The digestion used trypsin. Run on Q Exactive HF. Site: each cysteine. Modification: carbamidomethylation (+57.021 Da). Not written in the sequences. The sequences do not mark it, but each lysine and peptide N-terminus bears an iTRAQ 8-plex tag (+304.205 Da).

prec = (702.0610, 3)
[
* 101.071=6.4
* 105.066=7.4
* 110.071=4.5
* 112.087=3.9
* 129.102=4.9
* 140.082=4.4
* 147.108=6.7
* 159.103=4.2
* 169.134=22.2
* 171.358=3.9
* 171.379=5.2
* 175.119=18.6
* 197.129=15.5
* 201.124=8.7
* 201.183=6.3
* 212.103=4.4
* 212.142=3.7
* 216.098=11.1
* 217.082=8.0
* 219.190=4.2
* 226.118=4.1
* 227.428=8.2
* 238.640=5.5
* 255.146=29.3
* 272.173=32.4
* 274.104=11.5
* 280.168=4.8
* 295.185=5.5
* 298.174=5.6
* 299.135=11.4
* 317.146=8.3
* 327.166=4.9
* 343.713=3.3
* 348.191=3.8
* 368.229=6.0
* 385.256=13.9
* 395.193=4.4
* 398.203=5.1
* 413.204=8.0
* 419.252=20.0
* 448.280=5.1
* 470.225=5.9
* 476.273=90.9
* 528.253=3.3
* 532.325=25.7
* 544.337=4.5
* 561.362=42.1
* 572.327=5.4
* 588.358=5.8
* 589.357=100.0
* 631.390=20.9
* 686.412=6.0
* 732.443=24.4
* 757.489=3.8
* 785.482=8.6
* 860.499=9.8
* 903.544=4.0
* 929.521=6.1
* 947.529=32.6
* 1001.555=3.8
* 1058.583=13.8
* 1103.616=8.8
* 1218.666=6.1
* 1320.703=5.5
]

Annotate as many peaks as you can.
175.119 (y1) | 272.173 (y2) | 385.256 (y3) | 532.325 (y4) | 631.390 (y5) | 732.443 (y6) | 860.499 (y7) | 947.529 (y8) | 1103.616 (y10) | 1218.666 (y11) | 419.252 (b1) | 476.273 (b2) | 589.357 (b3) | 686.412 (b4) | 785.482 (b5) | 1001.555 (b7) | 1058.583 (b8) | 255.146 (y2-NH3) | 368.229 (y3-NH3) | 929.521 (y8-H2O) | 572.327 (b3-NH3) | 448.280 (a2) | 561.362 (a3) | 757.489 (a5) | 169.134 (int. PV-CO) | 197.129 (int. PV) | 201.124 (int. VT) | 216.098 (int. SQ) | 217.082 (int. TD) | 274.104 (int. TDG) | 280.168 (int. PVT-H2O) | 298.174 (int. PVT) | 299.135 (int. SQT-H2O) | 317.146 (int. SQT) | 348.191 (int. TVF) | 413.204 (int. PVTD) | 470.225 (int. PVTDG) | 101.071 (Imm-Q) | 112.087 (Imm-R-NH3)

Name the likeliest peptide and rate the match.
NGIPVTDGVSQTVFLPR (prob. 0.99)

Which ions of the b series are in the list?
b1, b2, b3, b4, b5, b7 and b8.

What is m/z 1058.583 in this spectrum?
It is b8 at m/z 1058.583: the first 8 residues (NGIPVTDG), charge 1+.

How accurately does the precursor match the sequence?
Error -0.9 ppm vs. calculated m/z 702.0616.